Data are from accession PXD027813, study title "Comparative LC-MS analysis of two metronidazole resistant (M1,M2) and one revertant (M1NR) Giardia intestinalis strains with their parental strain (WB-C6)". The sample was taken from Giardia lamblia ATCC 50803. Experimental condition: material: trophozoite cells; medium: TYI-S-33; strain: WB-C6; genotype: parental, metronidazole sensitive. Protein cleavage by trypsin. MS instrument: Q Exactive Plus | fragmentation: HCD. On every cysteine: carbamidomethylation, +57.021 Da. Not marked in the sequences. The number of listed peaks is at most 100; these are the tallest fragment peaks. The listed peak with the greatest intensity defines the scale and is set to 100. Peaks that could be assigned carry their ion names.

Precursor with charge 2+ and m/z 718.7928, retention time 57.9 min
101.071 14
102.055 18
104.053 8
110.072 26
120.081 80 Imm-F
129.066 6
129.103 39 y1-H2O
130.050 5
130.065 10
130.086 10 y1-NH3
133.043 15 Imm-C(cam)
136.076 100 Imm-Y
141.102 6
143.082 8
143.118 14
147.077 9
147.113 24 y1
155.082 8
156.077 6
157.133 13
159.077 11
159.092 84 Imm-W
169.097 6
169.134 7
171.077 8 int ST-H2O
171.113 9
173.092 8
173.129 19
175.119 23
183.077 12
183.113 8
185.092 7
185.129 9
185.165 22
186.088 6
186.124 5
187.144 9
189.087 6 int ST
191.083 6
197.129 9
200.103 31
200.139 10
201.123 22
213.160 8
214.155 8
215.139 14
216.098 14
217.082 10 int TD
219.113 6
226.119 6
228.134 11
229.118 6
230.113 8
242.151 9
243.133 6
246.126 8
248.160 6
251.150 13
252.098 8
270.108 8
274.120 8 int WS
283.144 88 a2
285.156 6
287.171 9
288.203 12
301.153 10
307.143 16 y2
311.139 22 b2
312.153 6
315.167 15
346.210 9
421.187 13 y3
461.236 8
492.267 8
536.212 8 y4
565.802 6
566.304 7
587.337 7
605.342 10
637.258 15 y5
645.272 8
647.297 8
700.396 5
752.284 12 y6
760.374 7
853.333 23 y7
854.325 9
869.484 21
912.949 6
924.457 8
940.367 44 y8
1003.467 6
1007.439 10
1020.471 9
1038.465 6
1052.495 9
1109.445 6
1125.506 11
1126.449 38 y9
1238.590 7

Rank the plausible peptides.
{"FYWSTDTDNCK": "almost certain"}

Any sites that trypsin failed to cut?
No, none.